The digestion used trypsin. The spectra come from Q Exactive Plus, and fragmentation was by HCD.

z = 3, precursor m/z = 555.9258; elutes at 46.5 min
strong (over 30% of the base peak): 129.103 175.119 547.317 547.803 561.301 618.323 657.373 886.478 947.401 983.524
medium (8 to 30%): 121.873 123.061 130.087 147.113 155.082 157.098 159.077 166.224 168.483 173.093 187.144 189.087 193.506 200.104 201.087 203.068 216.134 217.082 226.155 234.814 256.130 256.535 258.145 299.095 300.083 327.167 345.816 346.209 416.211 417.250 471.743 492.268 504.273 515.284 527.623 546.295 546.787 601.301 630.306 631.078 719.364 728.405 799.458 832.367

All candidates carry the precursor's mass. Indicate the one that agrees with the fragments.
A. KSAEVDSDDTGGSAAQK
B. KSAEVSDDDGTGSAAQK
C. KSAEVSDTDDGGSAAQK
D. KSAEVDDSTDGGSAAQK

Choice A (KSAEVDSDDTGGSAAQK).

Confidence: confident, 99%
Annotated peaks:
147.11: y1
346.21: y3
417.25: y4
504.27: y5
561.30: y6
618.32: y7
719.36: y8
216.13: b2
416.21: b4
515.28: b5
258.15: b5²⁺
630.31: b6
832.37: b8
947.40: b9
129.10: y1-H2O
130.09: y1-NH3
601.30: y7-NH3